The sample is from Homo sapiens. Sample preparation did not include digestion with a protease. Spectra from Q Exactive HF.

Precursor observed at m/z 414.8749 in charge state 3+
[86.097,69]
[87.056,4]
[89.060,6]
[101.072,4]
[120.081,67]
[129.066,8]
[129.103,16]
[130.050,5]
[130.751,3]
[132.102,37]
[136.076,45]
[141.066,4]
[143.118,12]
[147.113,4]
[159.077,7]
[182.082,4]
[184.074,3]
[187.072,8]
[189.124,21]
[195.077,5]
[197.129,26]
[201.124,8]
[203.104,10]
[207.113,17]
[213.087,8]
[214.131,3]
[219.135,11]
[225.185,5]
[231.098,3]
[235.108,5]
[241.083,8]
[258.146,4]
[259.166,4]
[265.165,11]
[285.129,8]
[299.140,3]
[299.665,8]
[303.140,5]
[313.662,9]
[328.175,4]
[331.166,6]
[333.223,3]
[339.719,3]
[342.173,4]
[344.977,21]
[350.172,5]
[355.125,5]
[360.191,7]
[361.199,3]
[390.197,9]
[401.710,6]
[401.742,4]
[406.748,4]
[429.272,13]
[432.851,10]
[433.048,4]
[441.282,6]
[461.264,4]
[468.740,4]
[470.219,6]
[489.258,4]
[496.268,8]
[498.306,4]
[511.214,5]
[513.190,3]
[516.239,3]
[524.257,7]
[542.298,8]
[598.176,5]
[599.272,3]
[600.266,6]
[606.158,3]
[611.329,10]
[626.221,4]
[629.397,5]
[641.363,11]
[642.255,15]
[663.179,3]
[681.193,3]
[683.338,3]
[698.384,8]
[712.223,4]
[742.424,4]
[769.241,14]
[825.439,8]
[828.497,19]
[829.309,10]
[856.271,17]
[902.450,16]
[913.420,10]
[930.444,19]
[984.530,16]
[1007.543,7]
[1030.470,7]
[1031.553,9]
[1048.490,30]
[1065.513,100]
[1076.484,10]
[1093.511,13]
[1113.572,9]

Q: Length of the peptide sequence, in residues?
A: Number of residues: 9.

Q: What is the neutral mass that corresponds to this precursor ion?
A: Taking the proton mass 1.00728 off the m/z and then multiplying by 3 gives 1241.603 Da.

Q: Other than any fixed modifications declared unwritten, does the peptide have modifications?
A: No.

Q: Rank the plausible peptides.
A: EENQKRYYL 98%

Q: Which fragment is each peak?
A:
86.097  imm L/I
87.056  imm N
101.072  imm Q
132.102  y_1
136.076  imm Y
231.098  a_2
241.083  b_2-H2O
355.125  b_3-H2O
611.329  int KRYY
742.424  y_5
930.444  b_7-H2O
984.530  y_7
1093.511  b_8-H2O
1113.572  y_8

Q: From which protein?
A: ATPase family AAA domain-containing protein 2 (ATAD2, Q6PL18), residues 288 to 296.

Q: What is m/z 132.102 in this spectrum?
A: m/z 132.102 = y_1; the last residue (L), charge 1+.

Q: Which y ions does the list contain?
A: y1, y5, y7 and y8.